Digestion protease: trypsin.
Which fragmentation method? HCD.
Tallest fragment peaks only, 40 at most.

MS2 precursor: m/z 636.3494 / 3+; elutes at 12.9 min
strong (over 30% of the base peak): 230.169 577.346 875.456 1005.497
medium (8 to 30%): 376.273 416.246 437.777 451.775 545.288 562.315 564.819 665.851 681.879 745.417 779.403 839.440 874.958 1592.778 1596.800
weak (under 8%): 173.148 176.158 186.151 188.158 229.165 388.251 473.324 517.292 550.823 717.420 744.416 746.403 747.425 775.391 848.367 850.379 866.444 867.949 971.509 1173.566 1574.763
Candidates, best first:
1) [+229.1629]-WEK[+229.1629]PESDGGSK[+229.1629] - 99%
Molecular formula: C76[13C]12H138N17[15N]3O26; Bond coverage: 6 of 10; Precursor neutral mass: 1906.026 Da; Stretches of unproven order: P4-E5, S6-D7, G8-S10
Peak identities:
* 376.273 = y1
* 577.346 = y4
* 779.403 = y6
* 1005.497 = y8
* 681.879 = y9++
* 746.403 = y10++
* 416.246 = b1
* 545.288 = b2
* 451.775 = b3++
* 564.819 = b5++
* 665.851 = b7++
* 388.251 = a1
* 517.292 = a2
* 230.169 = cleaved tag